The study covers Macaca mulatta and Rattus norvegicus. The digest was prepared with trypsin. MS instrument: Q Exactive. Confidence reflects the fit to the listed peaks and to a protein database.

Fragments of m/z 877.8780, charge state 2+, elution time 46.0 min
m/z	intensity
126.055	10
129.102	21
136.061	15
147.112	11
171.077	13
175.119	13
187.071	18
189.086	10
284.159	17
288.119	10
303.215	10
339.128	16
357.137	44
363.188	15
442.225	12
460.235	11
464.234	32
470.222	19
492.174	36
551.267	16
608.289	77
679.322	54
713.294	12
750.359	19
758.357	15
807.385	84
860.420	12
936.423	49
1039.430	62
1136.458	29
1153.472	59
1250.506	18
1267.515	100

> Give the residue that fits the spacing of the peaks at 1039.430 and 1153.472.
Difference 114.042, in line with asparagine (N) (residue mass 114.043).

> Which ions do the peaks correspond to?
129.102 = y1-H2O | 147.112 = y1 | 171.077 = int(TS-H2O) | 187.071 = b2 | 189.086 = int(TS) | 288.119 = b3 | 357.137 = b4-H2O | 363.188 = y3 | 464.234 = y4 | 470.222 = b5-H2O | 551.267 = y5 | 608.289 = y6 | 679.322 = y7 | 750.359 = y8 | 807.385 = y9 | 936.423 = y10 | 1039.430 = y11 | 1136.458 = y12-NH3 | 1153.472 = y12 | 1250.506 = y13-NH3 | 1267.515 = y13

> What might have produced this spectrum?
ADTSLNNCEGAAGSTSEK 99%

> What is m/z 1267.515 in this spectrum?
m/z 1267.515 represents y13, namely the last 13 residues (NNCEGAAGSTSEK), charge 1+.

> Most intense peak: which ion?
The ion at m/z 1267.515 is y13, corresponding to the last 13 residues (NNCEGAAGSTSEK), charge 1+.

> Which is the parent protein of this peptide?
AN1-type zinc finger protein 5 (ZFAND5, F7C2C8, Macaca mulatta), residues 69 to 86.

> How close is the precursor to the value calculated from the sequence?
Referenced to the computed m/z of 877.8785, the error is -0.6 ppm.